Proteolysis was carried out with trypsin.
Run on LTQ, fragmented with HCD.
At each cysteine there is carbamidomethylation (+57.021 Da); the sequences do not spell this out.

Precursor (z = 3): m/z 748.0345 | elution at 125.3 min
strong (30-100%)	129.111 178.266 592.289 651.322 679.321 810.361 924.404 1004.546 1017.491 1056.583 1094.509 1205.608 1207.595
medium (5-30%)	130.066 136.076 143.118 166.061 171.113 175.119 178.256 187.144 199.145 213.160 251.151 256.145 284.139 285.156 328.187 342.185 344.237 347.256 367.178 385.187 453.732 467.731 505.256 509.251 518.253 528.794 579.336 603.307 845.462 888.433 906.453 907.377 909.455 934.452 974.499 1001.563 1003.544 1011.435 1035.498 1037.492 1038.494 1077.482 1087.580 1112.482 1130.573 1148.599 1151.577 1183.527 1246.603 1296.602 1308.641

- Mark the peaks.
  175.119,y1
505.256,y4
592.289,y5
679.321,y6
810.361,y7
924.404,y8
1037.492,y9
1094.509,y10
1207.595,y11
1308.641,y12
251.151,b2
651.322,b6
934.452,b8
467.731,b8(2+)
1035.498,b9
518.253,b9(2+)
1205.608,b11
603.307,b11(2+)
907.377,y8-NH3
1077.482,y10-NH3
1017.491,b9-H2O
509.251,b9-H2O(2+)
1130.573,b10-H2O
143.118,int. IG-CO
171.113,int. IG
256.145,int. PW-CO
284.139,int. PW
285.156,int. GLN
367.178,int. PWT-H2O
385.187,int. PWT
1038.494,y9 isotope

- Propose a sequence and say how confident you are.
  IHGTNQPWTIGLNMSSGCIR
Certainty: almost certain

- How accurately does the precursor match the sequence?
  The m/z should be 748.0334 in theory, so the error is +1.5 ppm.

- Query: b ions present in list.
  b2, b6, b8, b9 and b11.

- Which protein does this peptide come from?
  Hypothetical conserved protein (RHE_CH00813, Q2KC12), residues 164 to 183.